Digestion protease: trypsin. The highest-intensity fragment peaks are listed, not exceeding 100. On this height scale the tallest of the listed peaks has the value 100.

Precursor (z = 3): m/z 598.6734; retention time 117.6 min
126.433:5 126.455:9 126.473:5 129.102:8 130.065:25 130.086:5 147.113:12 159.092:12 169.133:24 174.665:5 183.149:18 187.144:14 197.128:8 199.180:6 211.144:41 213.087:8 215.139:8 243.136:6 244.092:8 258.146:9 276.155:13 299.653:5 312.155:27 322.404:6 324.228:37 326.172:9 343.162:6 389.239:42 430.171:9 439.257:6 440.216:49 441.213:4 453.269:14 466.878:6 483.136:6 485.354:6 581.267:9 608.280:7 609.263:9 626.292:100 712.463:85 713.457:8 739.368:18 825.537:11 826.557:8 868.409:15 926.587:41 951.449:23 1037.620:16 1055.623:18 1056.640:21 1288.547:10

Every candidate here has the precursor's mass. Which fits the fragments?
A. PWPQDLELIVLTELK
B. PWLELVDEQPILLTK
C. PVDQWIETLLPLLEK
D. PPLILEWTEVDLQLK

It is C, PVDQWIETLLPLLEK. Matched ions (b and y): 2 for A, 1 for B, 13 for C and 1 for D.

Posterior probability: 0.99
Peaks accounted for: 626.292 b(5) | 712.463 y(6) | 440.216 b(4) | 389.239 y(3) | 211.144 int(LP) | 926.587 y(8) | 324.228 int(LLP) | 312.155 b(3) | 169.133 a(2) | 951.449 b(8)-H2O | 183.149 int(LP-CO) | 1055.623 y(9) | 739.368 b(6) | 1037.620 y(9)-H2O | 868.409 b(7) | 453.269 int(PLLE) | 187.144 int(TL-CO) | 276.155 y(2) | 147.113 y(1) | 159.092 imm. W | 825.537 y(7) | 258.146 y(2)-H2O | 609.263 b(5)-NH3 | 430.171 int(DQW) | 244.092 int(DQ) | 215.139 int(TL) | 129.102 y(1)-H2O | 197.128 b(2) | 608.280 b(5)-H2O | 343.162 int(VDQ) | 243.136 int(IE) | 130.086 y(1)-NH3